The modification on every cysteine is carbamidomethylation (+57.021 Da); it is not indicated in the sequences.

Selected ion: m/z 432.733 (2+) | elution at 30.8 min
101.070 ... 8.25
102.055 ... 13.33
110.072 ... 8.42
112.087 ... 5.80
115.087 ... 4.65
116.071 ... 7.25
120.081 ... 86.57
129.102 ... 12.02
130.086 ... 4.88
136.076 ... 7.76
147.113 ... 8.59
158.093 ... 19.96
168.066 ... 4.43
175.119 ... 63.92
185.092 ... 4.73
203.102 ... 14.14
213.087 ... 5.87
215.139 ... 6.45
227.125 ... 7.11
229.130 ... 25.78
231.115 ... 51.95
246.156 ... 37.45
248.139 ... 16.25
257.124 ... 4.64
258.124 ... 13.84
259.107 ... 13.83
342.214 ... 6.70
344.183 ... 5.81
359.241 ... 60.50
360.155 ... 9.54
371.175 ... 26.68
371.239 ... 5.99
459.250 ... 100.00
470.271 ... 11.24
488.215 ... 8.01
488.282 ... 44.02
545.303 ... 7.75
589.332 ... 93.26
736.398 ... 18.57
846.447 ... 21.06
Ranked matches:
* QFTEIAR, 0.99
Mods: none | Elemental formula: C38H61N11O12 | Monoisotopic mass: 863.4501 Da | Intensity explained: 64% | Bonds covered: 6 of 6 | Order taken from the database: none
Annotated peaks: 589.332 [y(5)] | 120.081 [immonium F] | 175.119 [y(1)] | 359.241 [y(3)] | 488.282 [y(4)] | 246.156 [y(2)] | 229.130 [y(2)-NH3] | 158.093 [y(1)-NH3] | 736.398 [y(6)] | 248.139 [a(2)] | 258.124 [b(2)-H2O] | 259.107 [b(2)-NH3] | 102.055 [immonium E] | 470.271 [y(4)-H2O] | 360.155 [b(3)-NH3] | 101.070 [a(1)] | 488.215 [b(4)-H2O] | 342.214 [y(3)-NH3] | 344.183 [internal-TEI] | 112.087 [immonium R-NH3]

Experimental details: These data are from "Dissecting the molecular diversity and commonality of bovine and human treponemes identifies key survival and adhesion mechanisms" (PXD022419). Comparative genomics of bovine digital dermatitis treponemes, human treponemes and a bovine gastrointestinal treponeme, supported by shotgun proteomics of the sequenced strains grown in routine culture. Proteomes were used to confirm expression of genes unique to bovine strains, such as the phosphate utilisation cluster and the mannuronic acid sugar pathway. The protease here was trypsin. The peptides were measured on Q Exactive.